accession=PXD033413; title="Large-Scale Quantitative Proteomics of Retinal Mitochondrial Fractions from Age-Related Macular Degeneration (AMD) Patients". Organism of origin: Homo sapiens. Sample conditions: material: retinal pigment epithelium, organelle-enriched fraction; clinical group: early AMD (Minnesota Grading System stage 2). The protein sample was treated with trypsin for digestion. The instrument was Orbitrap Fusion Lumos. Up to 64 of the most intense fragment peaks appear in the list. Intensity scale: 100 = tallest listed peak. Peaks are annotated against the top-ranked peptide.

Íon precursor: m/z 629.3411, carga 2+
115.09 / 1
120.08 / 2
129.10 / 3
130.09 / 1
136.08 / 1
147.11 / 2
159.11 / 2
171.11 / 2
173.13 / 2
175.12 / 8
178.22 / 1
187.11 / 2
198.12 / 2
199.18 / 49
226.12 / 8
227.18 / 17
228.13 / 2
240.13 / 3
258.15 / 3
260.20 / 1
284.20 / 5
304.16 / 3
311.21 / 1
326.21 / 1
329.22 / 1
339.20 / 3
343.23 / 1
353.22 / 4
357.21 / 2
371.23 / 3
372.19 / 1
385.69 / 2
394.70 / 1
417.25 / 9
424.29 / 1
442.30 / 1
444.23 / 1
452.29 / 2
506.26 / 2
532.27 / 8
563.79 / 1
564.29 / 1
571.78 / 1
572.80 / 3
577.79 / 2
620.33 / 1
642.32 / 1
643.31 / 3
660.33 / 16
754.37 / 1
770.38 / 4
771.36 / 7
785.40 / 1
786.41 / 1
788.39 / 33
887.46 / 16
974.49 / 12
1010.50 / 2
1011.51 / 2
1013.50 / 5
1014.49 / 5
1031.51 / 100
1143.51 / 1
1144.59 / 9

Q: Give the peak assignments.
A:
175.12: y1 +R
304.16: y2 +E
417.25: y3 +L
532.27: y4 +D
660.33: y5 +Q
788.39: y6 +Q
394.70: y6^2
887.46: y7 +V
444.23: y7^2
974.49: y8 +S
1031.51: y9 +G
1144.59: y10 +L
572.80: y10^2
227.18: b2 +LL
284.20: b3 +G
371.23: b4 +S
642.32: y5-18
643.31: y5-17
770.38: y6-18
771.36: y6-17
385.69: y6-18^2
1013.50: y9-18
1014.49: y9-17
563.79: y10-18^2
564.29: y10-17^2
353.22: b4-18
452.29: b5-18
199.18: a2
343.23: a4
620.33: parent-18^2
159.11: int. SV-28
171.11: int. LG
187.11: int. SV
228.13: int. VQ
240.13: int. LGS-18
258.15: int. LGS
357.21: int. LGSV
372.19: int. GSVQ

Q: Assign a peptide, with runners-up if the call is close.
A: LLGSVQQDLER
Confidence: almost certain, 99%

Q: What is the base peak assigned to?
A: m/z 1031.51 is assigned as y9, that is, the last 9 residues (GSVQQDLER), charge 1+.

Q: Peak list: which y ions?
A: y1, y2, y3, y4, y5, y6, y7, y8, y9 and y10.

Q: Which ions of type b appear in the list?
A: b2, b3 and b4.